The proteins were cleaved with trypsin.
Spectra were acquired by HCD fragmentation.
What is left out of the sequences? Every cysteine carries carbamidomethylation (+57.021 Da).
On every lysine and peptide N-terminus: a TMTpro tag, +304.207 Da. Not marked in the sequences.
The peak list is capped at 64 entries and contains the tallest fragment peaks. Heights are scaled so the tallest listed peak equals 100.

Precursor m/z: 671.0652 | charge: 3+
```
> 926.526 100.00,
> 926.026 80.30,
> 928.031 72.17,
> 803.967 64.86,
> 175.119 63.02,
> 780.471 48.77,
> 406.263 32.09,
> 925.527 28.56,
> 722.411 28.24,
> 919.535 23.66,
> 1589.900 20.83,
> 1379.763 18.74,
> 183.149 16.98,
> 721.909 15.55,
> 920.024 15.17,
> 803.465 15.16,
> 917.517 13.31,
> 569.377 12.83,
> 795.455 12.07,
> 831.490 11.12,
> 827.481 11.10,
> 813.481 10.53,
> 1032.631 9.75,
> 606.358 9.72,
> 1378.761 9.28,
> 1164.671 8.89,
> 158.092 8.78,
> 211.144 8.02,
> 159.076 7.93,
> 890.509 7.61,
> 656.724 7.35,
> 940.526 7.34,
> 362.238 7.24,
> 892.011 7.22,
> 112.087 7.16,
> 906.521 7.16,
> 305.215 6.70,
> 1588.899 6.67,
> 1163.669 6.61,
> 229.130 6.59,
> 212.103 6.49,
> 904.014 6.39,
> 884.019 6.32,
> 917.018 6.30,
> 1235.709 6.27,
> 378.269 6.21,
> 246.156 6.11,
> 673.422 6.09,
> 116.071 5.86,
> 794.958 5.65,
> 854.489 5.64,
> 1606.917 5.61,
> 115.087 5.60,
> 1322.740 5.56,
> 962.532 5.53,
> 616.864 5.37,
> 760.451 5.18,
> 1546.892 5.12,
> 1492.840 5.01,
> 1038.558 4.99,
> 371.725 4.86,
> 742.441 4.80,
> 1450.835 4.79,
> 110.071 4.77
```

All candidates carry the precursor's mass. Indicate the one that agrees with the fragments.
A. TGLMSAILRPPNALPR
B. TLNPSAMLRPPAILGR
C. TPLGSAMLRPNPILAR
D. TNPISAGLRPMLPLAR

The answer is C.

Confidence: confident
Peak labels: {"y1": 175.119, "y7": 780.471, "b1": 406.263, "b11^2": 721.909, "y15^2": 803.465, "y5": 569.377, "b6": 831.490, "b6-H2O": 813.481, "y9-NH3": 1032.631, "int PNPILA": 606.358, "y13-NH3": 1378.761, "y10-NH3+i": 1164.671, "y1-NH3": 158.092, "imm R-NH3": 112.087, "cleaved tag": 305.215, "y15-NH3": 1588.899, "y10-NH3": 1163.669, "y2-NH3": 229.130, "a1": 378.269, "y2": 246.156, "b4": 673.422, "y15-NH3^2": 794.958, "b7": 962.532, "b5": 760.451, "b5-H2O": 742.441}